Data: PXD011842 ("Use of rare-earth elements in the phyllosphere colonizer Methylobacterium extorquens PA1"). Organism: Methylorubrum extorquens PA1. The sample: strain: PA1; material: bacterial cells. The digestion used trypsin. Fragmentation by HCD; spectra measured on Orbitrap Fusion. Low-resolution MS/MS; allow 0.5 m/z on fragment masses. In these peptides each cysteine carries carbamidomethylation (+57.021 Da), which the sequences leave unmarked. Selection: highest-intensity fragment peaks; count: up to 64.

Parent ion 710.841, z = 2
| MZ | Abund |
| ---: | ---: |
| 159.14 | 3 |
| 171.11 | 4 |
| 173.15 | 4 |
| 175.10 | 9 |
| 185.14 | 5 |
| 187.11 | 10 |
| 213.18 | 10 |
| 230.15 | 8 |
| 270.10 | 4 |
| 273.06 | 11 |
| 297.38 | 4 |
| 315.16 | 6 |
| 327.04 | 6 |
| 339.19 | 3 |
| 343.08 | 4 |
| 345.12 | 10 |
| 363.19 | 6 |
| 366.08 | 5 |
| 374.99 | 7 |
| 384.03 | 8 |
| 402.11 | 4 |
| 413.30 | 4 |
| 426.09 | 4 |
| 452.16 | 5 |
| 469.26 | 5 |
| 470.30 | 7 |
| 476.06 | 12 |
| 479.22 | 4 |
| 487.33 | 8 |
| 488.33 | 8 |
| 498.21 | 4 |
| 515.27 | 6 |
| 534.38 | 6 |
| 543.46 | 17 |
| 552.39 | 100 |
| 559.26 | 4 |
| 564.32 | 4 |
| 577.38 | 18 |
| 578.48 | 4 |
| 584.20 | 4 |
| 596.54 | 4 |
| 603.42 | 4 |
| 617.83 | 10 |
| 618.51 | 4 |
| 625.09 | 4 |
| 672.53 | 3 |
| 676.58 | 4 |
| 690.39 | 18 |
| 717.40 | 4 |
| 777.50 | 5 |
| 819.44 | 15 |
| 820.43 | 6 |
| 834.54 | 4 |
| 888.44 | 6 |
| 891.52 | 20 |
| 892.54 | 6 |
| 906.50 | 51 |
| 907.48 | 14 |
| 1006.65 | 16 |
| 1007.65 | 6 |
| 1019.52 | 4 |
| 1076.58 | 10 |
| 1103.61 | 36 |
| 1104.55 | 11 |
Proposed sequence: DAMPDGGTVTISTR
Est. probability: 99%
Chemical formula: C57H97N17O23S
Theoretical neutral mass: 1419.6664 Da
Explained intensity: 45%
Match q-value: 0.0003
Order not fixed by the main ion series: D1-A2, T8-V9, T10-I11, S12-T13
Marked peaks:
* 159.14 = a2
* 175.10 = y1
* 187.11 = b2
* 363.19 = y3
* 543.46 = y11-H2O++
* 552.39 = y11++
* 577.38 = y5
* 578.48 = y5 isotope
* 617.83 = y12++
* 777.50 = y7
* 834.54 = y8
* 891.52 = y9
* 892.54 = y9 isotope
* 1006.65 = y10
* 1007.65 = y10 isotope
* 1103.61 = y11
* 1104.55 = y11 isotope